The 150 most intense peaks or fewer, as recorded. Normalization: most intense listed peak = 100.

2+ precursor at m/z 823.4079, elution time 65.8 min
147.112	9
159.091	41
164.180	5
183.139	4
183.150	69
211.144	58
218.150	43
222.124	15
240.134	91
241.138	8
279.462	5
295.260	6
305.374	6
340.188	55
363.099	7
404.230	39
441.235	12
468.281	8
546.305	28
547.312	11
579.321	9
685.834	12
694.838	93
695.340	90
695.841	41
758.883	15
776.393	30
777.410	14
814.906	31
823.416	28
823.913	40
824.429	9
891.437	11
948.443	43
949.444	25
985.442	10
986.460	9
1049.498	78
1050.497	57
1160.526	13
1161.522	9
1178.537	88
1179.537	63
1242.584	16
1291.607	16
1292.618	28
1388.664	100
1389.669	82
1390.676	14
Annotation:
y1 +K 147.112
y2 +A 218.150
y3 +W 404.230
y5 +AA 546.305
y7 +TE 776.393
y9 +GD 948.443
y10 +T 1049.498
y11 +E 1178.537
y12 +L 1291.607
y13 +P 1388.664
y13++ 694.838
y14++ +K 758.883
b4 468.281
b12 1242.584
y11-H2O 1160.526
y13-H2O++ 685.834
b2-H2O 240.134
b5-H2O 579.321
precursor-NH3++ 814.906
PL-CO internal 183.150
PL internal 211.144
PLE internal 340.188
PLET internal 441.235
immonium W 159.091
b2-H2O M+1 241.138
y5 M+1 547.312
y13++ M+1 695.340
y13++ M+2 695.841
y9 M+1 949.444
y10 M+1 1050.497
y11-H2O M+1 1161.522
y11 M+1 1179.537
y13 M+1 1389.669
y13 M+2 1390.676
Putative peptide: EKPLETGDTEAAWAK (prob. 0.99)
Modifications: none
Chemical formula: C72H112N18O26
Precursor mass error: +1.1 ppm
Bond coverage: 11 of 14
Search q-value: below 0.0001
Protein's organism: Bdellovibrio bacteriovorus

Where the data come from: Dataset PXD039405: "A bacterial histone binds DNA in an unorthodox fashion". Recorded for this sample: organism: Bdellovibrio bacteriovorus; material: cells; extract: whole cell extract; method: Q Exactive, HCD, 120 min gradient. Digestion protease: trypsin. Fragmentation: HCD.